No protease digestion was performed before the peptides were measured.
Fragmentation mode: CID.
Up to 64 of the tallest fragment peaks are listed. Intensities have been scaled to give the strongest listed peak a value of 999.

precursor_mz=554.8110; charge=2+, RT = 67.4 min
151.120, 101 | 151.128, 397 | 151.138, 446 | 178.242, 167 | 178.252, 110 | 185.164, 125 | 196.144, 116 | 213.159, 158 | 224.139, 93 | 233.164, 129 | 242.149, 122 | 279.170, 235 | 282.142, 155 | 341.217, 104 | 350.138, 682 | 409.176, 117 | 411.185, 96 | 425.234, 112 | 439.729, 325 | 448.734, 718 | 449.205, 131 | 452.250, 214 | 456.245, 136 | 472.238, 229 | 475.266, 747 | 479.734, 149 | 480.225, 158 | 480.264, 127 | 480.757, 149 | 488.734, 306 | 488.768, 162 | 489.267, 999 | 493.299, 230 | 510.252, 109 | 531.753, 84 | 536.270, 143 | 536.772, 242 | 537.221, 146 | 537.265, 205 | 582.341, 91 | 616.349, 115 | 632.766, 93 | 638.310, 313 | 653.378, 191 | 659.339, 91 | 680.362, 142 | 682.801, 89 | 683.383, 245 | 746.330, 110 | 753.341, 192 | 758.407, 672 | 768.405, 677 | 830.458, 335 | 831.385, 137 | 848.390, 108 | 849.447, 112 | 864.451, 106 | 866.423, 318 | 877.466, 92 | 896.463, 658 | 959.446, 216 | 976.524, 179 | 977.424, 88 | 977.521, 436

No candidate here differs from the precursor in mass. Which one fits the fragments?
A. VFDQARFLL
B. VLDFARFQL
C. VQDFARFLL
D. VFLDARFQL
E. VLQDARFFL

Choice E (VLQDARFFL).

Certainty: 99%
Assigned peaks:
m/z 489.267: b8^2
m/z 448.734: y7^2
m/z 768.405: y6
m/z 896.463: y7
m/z 977.521: b8
m/z 830.458: b7
m/z 439.729: y7-H2O^2
m/z 683.383: b6
m/z 279.170: y2
m/z 653.378: y5
m/z 213.159: b2
m/z 480.757: b8-NH3^2
m/z 456.245: b4
m/z 480.264: b8-H2O^2
m/z 185.164: a2
m/z 510.252: b5-NH3
m/z 341.217: b3
m/z 582.341: y4